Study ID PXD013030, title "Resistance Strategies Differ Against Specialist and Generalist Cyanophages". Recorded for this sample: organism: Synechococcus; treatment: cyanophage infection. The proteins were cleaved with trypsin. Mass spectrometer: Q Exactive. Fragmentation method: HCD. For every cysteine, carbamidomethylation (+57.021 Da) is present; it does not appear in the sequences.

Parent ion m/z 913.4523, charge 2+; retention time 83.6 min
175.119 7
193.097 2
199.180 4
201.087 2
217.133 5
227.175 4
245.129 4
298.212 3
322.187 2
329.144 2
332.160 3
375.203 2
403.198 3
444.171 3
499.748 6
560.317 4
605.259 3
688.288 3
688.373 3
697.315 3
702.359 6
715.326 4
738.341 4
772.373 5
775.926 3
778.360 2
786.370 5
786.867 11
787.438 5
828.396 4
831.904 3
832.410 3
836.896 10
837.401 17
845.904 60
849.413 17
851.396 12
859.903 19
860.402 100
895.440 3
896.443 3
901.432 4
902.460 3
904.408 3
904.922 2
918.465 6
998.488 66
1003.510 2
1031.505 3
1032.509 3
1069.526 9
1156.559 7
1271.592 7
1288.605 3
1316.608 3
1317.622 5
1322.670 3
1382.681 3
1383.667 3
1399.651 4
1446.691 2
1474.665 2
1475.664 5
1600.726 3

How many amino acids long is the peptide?
A total of 17 residues.

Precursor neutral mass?
That works out to 1824.890 Da: (m/z − 1.00728) × 2.

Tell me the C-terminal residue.
Arginine (R)

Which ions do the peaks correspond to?
* 175.119 = y1+
* 199.180 = a2+
* 227.175 = b2+
* 298.212 = b3+
* 329.144 = internal-AEQ
* 444.171 = internal-AEQD
* 499.748 = y9++
* 786.370 = y7-H2O+
* 901.432 = y8+
* 998.488 = y9+
* 1069.526 = y10+
* 1156.559 = y11+
* 1271.592 = y12+
* 1399.651 = y13+

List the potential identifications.
#1 LIAEQDSAPPSNEEVAR | very high, 99%